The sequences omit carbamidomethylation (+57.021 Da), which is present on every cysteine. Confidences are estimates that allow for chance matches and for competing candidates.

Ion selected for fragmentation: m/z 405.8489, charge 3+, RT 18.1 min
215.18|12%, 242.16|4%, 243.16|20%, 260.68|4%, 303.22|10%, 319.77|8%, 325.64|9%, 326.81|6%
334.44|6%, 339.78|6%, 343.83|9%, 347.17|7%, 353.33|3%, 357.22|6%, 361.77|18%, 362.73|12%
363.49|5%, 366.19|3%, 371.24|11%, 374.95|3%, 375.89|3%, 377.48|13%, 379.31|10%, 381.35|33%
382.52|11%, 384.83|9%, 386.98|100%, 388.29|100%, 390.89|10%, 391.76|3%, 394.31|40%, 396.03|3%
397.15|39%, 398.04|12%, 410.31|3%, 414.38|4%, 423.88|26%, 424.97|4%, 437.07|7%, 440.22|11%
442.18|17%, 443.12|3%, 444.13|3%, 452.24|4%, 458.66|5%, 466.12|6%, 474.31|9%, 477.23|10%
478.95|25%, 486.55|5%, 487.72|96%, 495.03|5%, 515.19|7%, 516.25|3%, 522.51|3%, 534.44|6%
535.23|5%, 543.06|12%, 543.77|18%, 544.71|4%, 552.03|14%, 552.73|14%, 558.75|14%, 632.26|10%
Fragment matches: 303.22: y(2) | 440.22: y(3) | 477.23: y(7)++ | 558.75: y(8)++
Best candidate: VM[+31.9898]NDFHHQR [fairly high]
Intensity explained: 5%
Bonds covered: 4 of 8
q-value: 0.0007
Organism: Escherichia coli

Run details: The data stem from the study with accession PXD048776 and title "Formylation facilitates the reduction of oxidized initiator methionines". In terms of species, the sample is from Escherichia coli. Conditions of this sample: method: C18 nanoLC, Orbitrap Fusion Lumos, positive mode, DDA CID. The proteins were cleaved with trypsin. Fragmentation type: CID. The fragment scans are low resolution (about ±0.5 m/z).